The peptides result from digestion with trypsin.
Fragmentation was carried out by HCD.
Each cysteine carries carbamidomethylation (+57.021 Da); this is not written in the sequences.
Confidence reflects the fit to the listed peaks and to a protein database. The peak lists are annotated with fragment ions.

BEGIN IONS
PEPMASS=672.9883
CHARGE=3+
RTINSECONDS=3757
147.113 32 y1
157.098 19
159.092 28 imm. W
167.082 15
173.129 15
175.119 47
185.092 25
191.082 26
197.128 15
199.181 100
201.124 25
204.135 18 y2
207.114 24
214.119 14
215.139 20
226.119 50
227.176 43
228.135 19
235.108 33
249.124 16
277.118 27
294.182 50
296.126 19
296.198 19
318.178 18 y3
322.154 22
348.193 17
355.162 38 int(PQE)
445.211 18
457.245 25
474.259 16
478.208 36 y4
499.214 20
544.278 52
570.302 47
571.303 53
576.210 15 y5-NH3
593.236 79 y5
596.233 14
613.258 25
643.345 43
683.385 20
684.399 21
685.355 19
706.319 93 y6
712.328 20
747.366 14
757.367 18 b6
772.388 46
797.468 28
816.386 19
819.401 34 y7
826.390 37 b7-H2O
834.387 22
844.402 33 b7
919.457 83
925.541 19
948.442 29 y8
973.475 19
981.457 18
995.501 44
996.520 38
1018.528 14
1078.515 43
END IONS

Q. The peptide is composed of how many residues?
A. The peptide has 17 residues.

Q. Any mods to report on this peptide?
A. No, nothing to report.

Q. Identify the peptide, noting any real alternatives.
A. WPMTQLSPQEIIDCNGK
Confidence: 99%
Not ruled out: -
Further peaks fit a co-eluting peptide: IISAPSEGGANVFEVSYFK (3+, m/z 672.34): b2 = 227.176, y2 = 294.182, y3 = 457.245, y4 = 544.278, y5 = 643.345, y6 = 772.388, y7 = 919.457, y8 = 1018.528